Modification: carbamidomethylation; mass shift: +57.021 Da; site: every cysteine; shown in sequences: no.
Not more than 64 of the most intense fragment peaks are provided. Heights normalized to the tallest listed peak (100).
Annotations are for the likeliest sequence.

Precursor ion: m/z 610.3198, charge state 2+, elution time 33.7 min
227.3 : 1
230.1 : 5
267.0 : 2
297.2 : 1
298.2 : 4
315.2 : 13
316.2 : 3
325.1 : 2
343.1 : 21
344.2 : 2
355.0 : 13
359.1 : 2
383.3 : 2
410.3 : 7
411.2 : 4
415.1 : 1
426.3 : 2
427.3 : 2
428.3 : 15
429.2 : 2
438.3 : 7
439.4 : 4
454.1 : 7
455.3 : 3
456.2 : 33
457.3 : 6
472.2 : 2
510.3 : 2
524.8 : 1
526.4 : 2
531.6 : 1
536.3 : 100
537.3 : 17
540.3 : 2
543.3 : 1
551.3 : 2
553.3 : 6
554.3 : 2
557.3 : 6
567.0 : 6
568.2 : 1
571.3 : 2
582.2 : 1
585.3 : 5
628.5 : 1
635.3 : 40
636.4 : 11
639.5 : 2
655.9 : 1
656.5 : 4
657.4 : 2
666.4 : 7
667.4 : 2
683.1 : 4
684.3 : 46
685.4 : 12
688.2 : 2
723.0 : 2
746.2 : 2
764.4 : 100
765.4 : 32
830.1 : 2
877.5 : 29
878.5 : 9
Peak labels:
- 536.3: y(4)
- 764.4: y(6)
- 684.3: b(7)
- 635.3: y(5)
- 456.2: b(5)
- 765.4: y(6) iso1
- 877.5: y(7)
- 343.1: b(4)
- 537.3: y(4) iso1
- 428.3: a(5)
- 315.2: a(4)
- 685.4: b(7) iso1
- 636.4: y(5) iso1
- 878.5: y(7) iso1
- 666.4: b(7)-H2O
- 438.3: b(5)-H2O
- 457.3: b(5) iso1
- 553.3: y(9) 2+
- 557.3: a(6)
- 585.3: b(6)
- 230.1: b(3)
- 667.4: b(7)-H2O iso1
Putative peptide: GGDLIEVPTYR
Match probability: 0.99
Chemical formula: C54H86N14O18; Theoretical neutral mass: 1218.6245 Da; Matched intensity: 82%; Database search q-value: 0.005; Protein: Lipoprotein (MXAN_5683, Q1D0K2); Protein positions: 273-283; Observed mass: 1218.625 Da

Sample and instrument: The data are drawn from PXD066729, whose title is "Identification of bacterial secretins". The study identifies the proteins forming slime-secreting nozzle structures in gliding myxobacteria and cyanobacteria. Nozzle-enriched fractions from cell envelopes of Myxococcus xanthus and several filamentous cyanobacteria were purified by density gradients and analysed by mass spectrometry to identify PilQ/GspD family secretins. Recorded for this sample: organism: Microcoleus autumnalis (Phormidium autumnale); material: cell envelope. The sample was digested using trypsin. The measurements used LTQ Orbitrap Elite as the mass spectrometer and CID for fragmentation. Expect fragment mass errors of up to 0.5 m/z.